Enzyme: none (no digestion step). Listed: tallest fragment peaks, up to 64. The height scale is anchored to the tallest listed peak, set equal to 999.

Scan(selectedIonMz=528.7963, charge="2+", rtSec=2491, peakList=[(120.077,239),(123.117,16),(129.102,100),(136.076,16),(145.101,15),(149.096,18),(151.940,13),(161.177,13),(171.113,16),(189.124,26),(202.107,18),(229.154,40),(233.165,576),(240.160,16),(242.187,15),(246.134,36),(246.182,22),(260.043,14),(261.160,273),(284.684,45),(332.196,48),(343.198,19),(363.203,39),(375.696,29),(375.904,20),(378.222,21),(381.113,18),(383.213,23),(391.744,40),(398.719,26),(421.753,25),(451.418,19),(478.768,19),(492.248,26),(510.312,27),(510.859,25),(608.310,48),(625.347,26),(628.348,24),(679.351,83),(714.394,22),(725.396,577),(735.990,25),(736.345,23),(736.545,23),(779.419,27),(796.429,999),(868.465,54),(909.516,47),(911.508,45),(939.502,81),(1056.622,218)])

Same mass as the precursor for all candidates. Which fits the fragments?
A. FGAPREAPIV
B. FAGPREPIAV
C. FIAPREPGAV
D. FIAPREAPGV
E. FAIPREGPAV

FIAPREPGAV, choice C. Compare the matched b and y ions: 2 for A, 4 for B, 13 for C, 11 for D and 10 for E.

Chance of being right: 0.99
Fragment assignments: 171.113: y2-H2O, 189.124: y2, 233.165: a2, 261.160: b2, 332.196: b3, 343.198: y4, 363.203: y7^2, 398.719: y8^2, 628.348: y6, 714.394: b6, 725.396: y7, 796.429: y8, 868.465: b8, 909.516: y9, 911.508: a9, 939.502: b9